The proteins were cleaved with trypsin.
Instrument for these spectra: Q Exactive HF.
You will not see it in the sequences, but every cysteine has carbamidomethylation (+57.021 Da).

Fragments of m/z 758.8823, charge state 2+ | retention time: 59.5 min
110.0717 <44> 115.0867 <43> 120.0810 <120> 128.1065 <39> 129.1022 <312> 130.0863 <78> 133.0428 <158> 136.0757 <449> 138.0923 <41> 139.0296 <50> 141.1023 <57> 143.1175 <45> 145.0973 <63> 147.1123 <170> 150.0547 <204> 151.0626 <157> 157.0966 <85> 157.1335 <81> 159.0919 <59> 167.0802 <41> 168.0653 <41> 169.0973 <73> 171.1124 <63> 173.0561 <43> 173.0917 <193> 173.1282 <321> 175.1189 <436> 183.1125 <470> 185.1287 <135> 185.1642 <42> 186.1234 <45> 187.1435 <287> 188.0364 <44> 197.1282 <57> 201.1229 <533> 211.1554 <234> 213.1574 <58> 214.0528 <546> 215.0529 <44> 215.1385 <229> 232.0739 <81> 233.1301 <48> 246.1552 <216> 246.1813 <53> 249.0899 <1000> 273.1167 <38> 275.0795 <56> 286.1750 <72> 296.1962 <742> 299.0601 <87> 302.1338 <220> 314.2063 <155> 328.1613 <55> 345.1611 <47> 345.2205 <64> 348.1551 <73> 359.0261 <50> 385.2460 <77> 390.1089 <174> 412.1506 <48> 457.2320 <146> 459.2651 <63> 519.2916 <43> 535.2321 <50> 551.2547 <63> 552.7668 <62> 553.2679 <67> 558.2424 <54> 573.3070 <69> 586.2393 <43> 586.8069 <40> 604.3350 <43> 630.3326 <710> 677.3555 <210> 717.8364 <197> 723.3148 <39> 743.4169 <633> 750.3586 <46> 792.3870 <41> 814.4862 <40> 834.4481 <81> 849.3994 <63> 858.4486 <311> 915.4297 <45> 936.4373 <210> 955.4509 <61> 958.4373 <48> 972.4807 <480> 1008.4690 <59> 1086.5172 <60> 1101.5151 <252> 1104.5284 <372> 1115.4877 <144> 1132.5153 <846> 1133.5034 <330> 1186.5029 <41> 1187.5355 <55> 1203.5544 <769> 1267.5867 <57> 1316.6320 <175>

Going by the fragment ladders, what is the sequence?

Given a precursor m/z of 758.8823 and a charge of 2+, the neutral mass equals 1515.750 Da.

y series, C-terminal residue first, counted from water plus a proton (19.018):
y1 175.1189: +156.1011 = R
y2 246.1552: +71.0363 = A
y3 345.2205: +99.0653 = V
y4 459.2651: +114.0446 = N
y5 573.3070: +114.0419 = N
y6 630.3326: +57.0256 = G
y7 743.4169: +113.0843 = L/I
y8 858.4486: +115.0317 = D
y9 972.4807: +114.0321 = N
y10 1132.5153: +160.0346 = C(+57.02)
y11 1203.5544: +71.0391 = A
y12 1316.6320: +113.0776 = L/I
Interval from the last y ion to the full peptide (MH+): 200.13 = a gap that may be L/I + S, or T + V (this step gives no order)

b series, read from the N-terminus, beginning at a proton (1.007):
b2 201.1229: +200.1156 = a gap that may be L/I + S, or T + V (this step gives no order)
b3 314.2063: +113.0834 = L/I
b4 385.2460: +71.0397 = A

The steps fix [gap 200.1156]LACNDLGNNVAR, where a mass stands for residues that they leave open. Mass does not tell L from I, so L stands for either.

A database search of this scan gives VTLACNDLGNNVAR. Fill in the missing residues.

200.1156: VT, 200.116 by calculation
Peptide mass: 1515.746 Da (calculated).

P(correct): 0.99
Assigned peaks: imm. C(cam) (133.0428), internal LG-CO (143.1175), internal LA-CO (157.1335), internal LG (171.1124), a2+ (173.1282), y1+ (175.1189), b2-H2O+ (183.1125), internal LA (185.1287), internal TL-CO (187.1435), internal TL-H2O (197.1282), b2+ (201.1229), internal TL (215.1385), internal AC (232.0739), y2+ (246.1552), internal CN (275.0795), internal TLA (286.1750), b3-H2O+ (296.1962), b3+ (314.2063), internal NNV (328.1613), internal LAC (345.1611), y3+ (345.2205), b4+ (385.2460), internal CND (390.1089), y4+ (459.2651), y10-NH3++ (558.2424), y5+ (573.3070), y6+ (630.3326), y7+ (743.4169), precursor-NH3++ (750.3586), y8+ (858.4486), y9-NH3+ (955.4509), y9+ (972.4807), y10-NH3+ (1115.4877), y10+ (1132.5153), y10+ isotope (1133.5034), y11-NH3+ (1186.5029), y11+ (1203.5544), y12+ (1316.6320)